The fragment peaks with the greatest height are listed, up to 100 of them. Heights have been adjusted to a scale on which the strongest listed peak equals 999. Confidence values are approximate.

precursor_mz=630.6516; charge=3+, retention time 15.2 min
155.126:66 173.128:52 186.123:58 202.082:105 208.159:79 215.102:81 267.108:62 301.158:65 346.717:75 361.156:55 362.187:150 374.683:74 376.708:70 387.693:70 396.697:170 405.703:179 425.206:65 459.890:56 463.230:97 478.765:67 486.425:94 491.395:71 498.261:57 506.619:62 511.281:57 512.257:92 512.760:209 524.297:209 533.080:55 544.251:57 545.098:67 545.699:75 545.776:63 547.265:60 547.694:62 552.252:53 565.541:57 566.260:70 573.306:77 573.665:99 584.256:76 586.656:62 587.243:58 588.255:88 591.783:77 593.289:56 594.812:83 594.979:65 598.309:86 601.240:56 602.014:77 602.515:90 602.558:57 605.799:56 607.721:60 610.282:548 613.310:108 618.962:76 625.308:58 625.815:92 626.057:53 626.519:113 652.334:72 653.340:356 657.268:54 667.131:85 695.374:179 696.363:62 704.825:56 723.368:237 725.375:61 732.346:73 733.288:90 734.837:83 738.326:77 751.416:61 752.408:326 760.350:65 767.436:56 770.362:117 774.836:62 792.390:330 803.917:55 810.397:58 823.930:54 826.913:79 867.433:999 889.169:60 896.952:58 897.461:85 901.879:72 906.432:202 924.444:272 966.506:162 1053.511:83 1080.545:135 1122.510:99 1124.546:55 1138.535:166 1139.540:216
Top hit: HELTEISNVDVETQSGK[Label:2H(4)]
ID confidence: confident, 99%
Modifications: a SILAC label on K17
Formula: C78H124[2H]4N22O32
Cleavages seen: 10 of 16
From protein: Neuroblast differentiation-associated protein AHNAK (AHNAK, Q09666)
Protein positions: 187-203
Species: Homo sapiens
Measured neutral mass: 1888.933 Da
Stretches of unproven order: H1-E2, L3-E5, T13-S15, G16-K17
Peaks accounted for: 208.159 = y2, 524.297 = y5, 653.340 = y6, 752.408 = y7, 376.708 = y7++, 867.433 = y8, 966.506 = y9, 1080.545 = y10, 267.108 = b2, 610.282 = b5, 723.368 = b6, 362.187 = b6++, 810.397 = b7, 405.703 = b7++, 924.444 = b8, 512.257 = b9++, 1138.535 = b10, 463.230 = b4-H2O, 792.390 = b7-H2O, 396.697 = b7-H2O++, 906.432 = b8-H2O, 695.374 = a6, 202.082 = internal-SN, 215.102 = internal-VD, 1139.540 = b10 M+1

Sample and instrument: Origin (species): Homo sapiens. Enzyme: trypsin. Instrument: Orbitrap Fusion Lumos; fragmentation: HCD.